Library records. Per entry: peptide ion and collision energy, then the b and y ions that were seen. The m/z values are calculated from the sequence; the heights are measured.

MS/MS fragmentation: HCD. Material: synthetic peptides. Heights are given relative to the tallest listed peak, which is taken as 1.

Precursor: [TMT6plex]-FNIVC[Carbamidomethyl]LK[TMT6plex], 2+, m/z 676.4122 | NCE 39
[376.2757,0.740](y_1) [377.2386,0.620](b_1) [489.3598,0.350](y_2) [491.2816,1.000](b_2) [604.3656,0.730](b_3)
[649.3904,0.810](y_3) [703.4340,0.550](b_4) [748.4589,0.590](y_4) [861.5429,0.160](y_5) [863.4647,0.300](b_5)
[975.5859,0.260](y_6)

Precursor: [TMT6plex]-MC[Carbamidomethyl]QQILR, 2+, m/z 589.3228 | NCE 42
[175.1190,1.000](y_1) [288.2030,0.130](y_2) [361.2107,0.310](b_1) [401.2871,0.080](y_3) [521.2413,0.400](b_2)
[529.3456,0.080](y_4) [649.2999,0.450](b_3) [657.4042,0.090](y_5) [777.3585,0.750](b_4) [817.4349,0.220](y_6)
[890.4426,0.190](b_5)

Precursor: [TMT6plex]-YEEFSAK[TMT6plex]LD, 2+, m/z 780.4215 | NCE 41
[393.2336,0.580](b_1) [522.2761,0.770](b_2) [604.3867,0.310](y_3) [651.3187,1.000](b_3) [657.3607,0.330](b_7²⁺)
[675.4238,0.240](y_4) [713.9028,0.040](b_8²⁺) [762.4559,0.300](y_5) [798.3871,0.510](b_4) [885.4192,0.610](b_5)
[909.5243,0.220](y_6) [956.4563,0.400](b_6) [1038.5669,0.160](y_7) [1167.6095,0.120](y_8)

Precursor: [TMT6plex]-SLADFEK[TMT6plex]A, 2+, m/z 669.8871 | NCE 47
[317.2022,1.000](b_1) [430.2863,0.430](b_2) [447.3128,0.350](y_2) [501.3234,0.280](b_3) [576.3555,0.140](y_3)
[616.3503,0.940](b_4) [723.4238,0.230](y_4) [763.4188,0.140](b_5) [838.4508,0.080](y_5) [892.4614,0.110](b_6)
[909.4879,0.120](y_6) [1022.5720,0.050](y_7)

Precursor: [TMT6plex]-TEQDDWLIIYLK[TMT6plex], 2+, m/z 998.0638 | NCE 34
[331.2179,0.220](b_1) [376.2757,0.870](y_1) [460.2605,0.280](b_2) [489.3598,0.500](y_2) [588.3190,0.160](b_3)
[652.4232,0.870](y_3) [703.3460,0.510](b_4) [765.5072,0.600](y_4) [818.3729,1.000](b_5) [878.5912,0.370](y_5)
[991.6753,0.180](y_6) [1004.4523,0.470](b_6) [1117.5364,0.660](b_7) [1177.7546,0.400](y_7) [1230.6204,0.710](b_8)
[1292.7816,0.210](y_8) [1343.7045,0.400](b_9) [1407.8085,0.060](y_9) [1506.7678,0.110](b_10) [1535.8671,0.050](y_10)
[1619.8518,0.070](b_11)